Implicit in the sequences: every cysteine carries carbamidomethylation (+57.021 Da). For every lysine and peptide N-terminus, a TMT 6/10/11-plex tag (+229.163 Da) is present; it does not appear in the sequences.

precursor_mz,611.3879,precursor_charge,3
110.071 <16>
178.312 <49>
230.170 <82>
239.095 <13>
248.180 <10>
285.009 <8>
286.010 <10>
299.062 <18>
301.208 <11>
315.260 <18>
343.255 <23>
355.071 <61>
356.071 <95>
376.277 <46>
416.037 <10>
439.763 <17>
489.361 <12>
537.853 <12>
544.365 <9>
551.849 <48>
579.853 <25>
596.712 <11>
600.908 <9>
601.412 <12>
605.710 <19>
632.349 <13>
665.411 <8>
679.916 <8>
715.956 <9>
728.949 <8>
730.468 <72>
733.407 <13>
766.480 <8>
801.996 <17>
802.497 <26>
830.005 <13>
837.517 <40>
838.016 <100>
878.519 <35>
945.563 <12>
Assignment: ATTELKPSAVK (0.99)
Modified residues: only the fixed ones
Chemical formula: C74[13C]12H149N16[15N]3O23
Precursor mass error: +1.7 ppm
Matched intensity: 34%
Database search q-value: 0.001
Measured neutral mass: 1831.142 Da
Fragment matches: 230.170 (cleaved tag), 730.468 (y(5)), 551.849 (b(6)++), 376.277 (y(1)), 605.710 (prec-NH3+++), 632.349 (b(4)), 601.412 (y(7)++ iso1), 301.208 (b(1)), 715.956 (y(9)++), 600.908 (y(7)++), 544.365 (y(6)++), 766.480 (y(10)++), 728.949 (b(10)++)

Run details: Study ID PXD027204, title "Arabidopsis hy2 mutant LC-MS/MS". The sample originates from Arabidopsis thaliana. Seedlings lysed in urea/SDS buffer, FASP digestion, TMT6 labelling, offline pre-fractionation on Ultimate 3000, nano-LC-MS/MS on Orbitrap Fusion Lumos with EASY-nLC; Proteome Discoverer 2.1 and Scaffold Q+. Conditions of this sample: strain: Col-4; material: seedlings; genotype: wild type; medium: half-strength Murashige and Skoog, 1% sucrose, agar; fraction: 5. Peptides were generated by digestion with trypsin. These are HCD spectra acquired on Orbitrap Fusion Lumos.